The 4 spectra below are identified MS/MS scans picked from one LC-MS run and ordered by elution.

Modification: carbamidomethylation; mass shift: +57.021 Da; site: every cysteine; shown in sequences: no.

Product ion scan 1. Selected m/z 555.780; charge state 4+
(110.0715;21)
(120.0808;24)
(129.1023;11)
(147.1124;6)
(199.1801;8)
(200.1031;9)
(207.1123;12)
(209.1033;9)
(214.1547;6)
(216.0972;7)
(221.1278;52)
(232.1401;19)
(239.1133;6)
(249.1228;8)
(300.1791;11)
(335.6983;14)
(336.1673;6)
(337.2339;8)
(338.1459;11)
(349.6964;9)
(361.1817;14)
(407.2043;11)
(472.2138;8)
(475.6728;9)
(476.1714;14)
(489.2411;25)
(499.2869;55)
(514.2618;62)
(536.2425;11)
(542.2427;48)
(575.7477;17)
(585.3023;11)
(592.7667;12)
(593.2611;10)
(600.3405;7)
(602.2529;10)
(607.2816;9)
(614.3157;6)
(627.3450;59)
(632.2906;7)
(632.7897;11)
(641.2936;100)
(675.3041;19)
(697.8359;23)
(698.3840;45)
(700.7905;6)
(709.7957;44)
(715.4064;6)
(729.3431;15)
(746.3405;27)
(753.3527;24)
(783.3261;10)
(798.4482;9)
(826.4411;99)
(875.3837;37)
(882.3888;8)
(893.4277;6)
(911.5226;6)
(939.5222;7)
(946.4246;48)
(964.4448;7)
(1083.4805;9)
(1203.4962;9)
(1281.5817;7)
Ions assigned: {"H immonium": 110.0715, "AQ internal": 200.1031, "HA internal": 209.1033, "y2": 232.1401, "TH internal": 239.1133, "b4-NH3^2": 249.1228, "PTH internal": 336.1673, "HAE internal": 338.1459, "b6^2": 349.6964, "y3": 361.1817, "PTHA internal": 407.2043, "y4-NH3": 472.2138, "y4": 489.2411, "b4": 514.2618, "PTHAE internal": 536.2425, "y10^2": 542.2427, "y11^2": 592.7667, "PTHAEA internal": 607.2816, "b5": 627.3450, "y12-H2O^2": 632.2906, "y12-H2O^2 M+1": 632.7897, "y12^2": 641.2936, "y6": 675.3041, "y13^2": 697.8359, "b6": 698.3840, "y7": 746.3405, "y14-NH3^2": 753.3527, "a7": 798.4482, "b7": 826.4411, "y8": 875.3837, "b8": 939.5222, "y9": 946.4246, "y10": 1083.4805, "y12": 1281.5817}
Assignment: LREDIAQIPTHAEAGEQEGR (almost certain, 99%)
Calculated monoisotopic mass: 2219.0931 Da
Backbone bonds with an ion: 14 of 19

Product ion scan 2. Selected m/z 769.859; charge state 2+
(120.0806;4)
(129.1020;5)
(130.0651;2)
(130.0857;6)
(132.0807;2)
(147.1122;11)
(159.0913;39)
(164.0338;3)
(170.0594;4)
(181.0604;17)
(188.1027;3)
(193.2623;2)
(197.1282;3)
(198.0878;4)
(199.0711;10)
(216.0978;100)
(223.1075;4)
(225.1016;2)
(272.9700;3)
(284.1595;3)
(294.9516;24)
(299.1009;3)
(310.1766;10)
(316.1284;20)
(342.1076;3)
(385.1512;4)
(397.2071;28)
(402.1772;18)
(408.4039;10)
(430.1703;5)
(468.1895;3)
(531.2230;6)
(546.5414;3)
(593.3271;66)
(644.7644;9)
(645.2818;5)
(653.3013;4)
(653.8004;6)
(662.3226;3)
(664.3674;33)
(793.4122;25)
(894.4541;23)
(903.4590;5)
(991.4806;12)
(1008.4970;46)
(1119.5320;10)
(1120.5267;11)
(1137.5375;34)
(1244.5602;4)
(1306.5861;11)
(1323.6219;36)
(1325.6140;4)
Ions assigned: {"y1-H2O": 129.1020, "y1-NH3": 130.0857, "y1": 147.1122, "W immonium": 159.0913, "a2": 188.1027, "PV internal": 197.1282, "b2-H2O": 198.0878, "b2-NH3": 199.0711, "b2": 216.0978, "PVS internal": 284.1595, "y2": 310.1766, "WE internal": 316.1284, "b3-NH3": 385.1512, "y3": 397.2071, "b3": 402.1772, "WEN internal": 430.1703, "b4": 531.2230, "y5": 593.3271, "y11-H2O^2": 653.3013, "y11-NH3^2": 653.8004, "y11^2": 662.3226, "y6": 664.3674, "y7": 793.4122, "y8": 894.4541, "y9-NH3": 991.4806, "y9": 1008.4970, "y10-H2O": 1119.5320, "y10-NH3": 1120.5267, "y10": 1137.5375, "y11-NH3": 1306.5861, "y11": 1323.6219}
Assignment: SQWENTEAPVSYK (almost certain, 99%)
Calculated monoisotopic mass: 1537.7049 Da
Backbone bonds with an ion: 10 of 12

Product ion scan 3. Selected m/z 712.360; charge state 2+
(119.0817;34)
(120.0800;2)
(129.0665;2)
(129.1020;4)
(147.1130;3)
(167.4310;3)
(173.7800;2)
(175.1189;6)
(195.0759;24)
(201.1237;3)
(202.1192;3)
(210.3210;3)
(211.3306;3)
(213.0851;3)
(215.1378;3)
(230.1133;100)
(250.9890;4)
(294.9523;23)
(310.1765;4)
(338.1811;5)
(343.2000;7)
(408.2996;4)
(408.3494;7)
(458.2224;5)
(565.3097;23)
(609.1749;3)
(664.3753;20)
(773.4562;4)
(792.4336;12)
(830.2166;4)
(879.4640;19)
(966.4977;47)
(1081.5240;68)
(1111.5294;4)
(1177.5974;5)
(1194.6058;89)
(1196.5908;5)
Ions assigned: {"y1": 175.1189, "a2": 202.1192, "b2-NH3": 213.0851, "b2": 230.1133, "y2": 338.1811, "b3": 343.2000, "b4": 458.2224, "y4": 565.3097, "y5": 664.3753, "y6": 792.4336, "y7": 879.4640, "y8": 966.4977, "y9": 1081.5240, "y10": 1194.6058}
Assignment: TQLDSSQVNLYR (almost certain, 99%)
Calculated monoisotopic mass: 1422.7103 Da
Backbone bonds with an ion: 9 of 11

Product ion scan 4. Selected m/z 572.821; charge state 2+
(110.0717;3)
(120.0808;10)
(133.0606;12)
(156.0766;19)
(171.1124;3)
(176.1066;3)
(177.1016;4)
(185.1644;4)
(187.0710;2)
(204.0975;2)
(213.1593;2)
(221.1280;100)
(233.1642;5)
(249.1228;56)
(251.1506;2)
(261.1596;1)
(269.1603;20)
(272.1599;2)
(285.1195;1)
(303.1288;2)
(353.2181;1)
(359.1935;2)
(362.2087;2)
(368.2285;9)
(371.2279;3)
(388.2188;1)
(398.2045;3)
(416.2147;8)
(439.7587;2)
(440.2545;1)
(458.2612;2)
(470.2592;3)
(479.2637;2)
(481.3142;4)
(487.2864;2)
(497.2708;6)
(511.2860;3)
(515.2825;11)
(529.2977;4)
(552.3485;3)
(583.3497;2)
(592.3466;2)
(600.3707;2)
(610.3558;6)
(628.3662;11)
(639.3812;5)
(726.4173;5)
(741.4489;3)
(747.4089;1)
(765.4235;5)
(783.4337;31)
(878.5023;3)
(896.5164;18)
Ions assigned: {"H immonium": 110.0717, "F immonium": 120.0808, "y1": 156.0766, "IG internal": 171.1124, "LV-CO internal": 185.1644, "LV internal": 213.1593, "a2": 221.1280, "FI-CO internal": 233.1642, "b2": 249.1228, "y2-H2O": 251.1506, "FI internal": 261.1596, "y2": 269.1603, "SAL internal": 272.1599, "GSSA internal": 303.1288, "SSAL internal": 359.1935, "b3": 362.2087, "y3": 368.2285, "SALV internal": 371.2279, "y9-H2O^2": 439.7587, "y4": 481.3142, "y5": 552.3485, "y6": 639.3812, "y7": 726.4173, "y8-H2O": 765.4235, "y8": 783.4337, "y9-H2O": 878.5023, "y9": 896.5164}
Assignment: TFIGSSALVIH (almost certain, 99%)
Calculated monoisotopic mass: 1143.6288 Da
Backbone bonds with an ion: 9 of 10

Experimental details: Origin (species): Homo sapiens. Ions fragmented via HCD.